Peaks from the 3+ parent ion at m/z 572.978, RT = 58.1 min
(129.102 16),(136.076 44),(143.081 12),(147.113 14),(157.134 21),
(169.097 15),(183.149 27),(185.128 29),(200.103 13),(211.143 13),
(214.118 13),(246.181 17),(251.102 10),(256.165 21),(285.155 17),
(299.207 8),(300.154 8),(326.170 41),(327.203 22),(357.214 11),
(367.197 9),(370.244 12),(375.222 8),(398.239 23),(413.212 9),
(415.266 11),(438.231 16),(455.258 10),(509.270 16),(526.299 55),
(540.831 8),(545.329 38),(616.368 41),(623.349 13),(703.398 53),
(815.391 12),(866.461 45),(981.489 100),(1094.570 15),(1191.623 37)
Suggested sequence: LAAAAQPLDYSAGLEVK - 99%
Modified residues: none
Chemical formula: C77H125N19O25
Calculated mass: 1715.9094 Da
Share of listed intensity explained: 90%
Bonds covered: 14 of 16
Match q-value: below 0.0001
Protein match: Eukaryotic translation initiation factor 3 subunit L (SMACR_00095, A0A8S8ZTP2)
Residues: 58-74
Order taken from the database: L1-A2, G13-L14
Peak labels:
981.49,y9
526.30,b6
703.40,y7
866.46,y8
136.08,imm Y
326.17,int(PLD)
616.37,y6
545.33,y5
1191.62,y11
185.13,b2
183.15,int(PL-CO)
398.24,b5
327.20,b4
157.13,a2
256.17,b3
246.18,y2
285.16,int(AAAA)
509.27,b6-NH3
129.10,y1-H2O
1094.57,y10
147.11,y1
214.12,int(AAA)
211.14,int(PL)
200.10,int(AQ)
623.35,b7
370.24,a5
143.08,int(AA)
357.21,y3-H2O
251.10,int(YS)
299.21,a4
375.22,y3
300.15,int(GLE)

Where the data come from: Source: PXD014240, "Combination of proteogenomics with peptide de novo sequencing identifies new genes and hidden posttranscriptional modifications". The sample was sourced from Sordaria macrospora. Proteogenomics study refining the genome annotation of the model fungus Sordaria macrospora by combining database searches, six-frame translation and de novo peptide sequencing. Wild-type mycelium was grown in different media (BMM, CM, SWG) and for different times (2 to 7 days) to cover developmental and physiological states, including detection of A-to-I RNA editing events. The digesting enzyme was trypsin.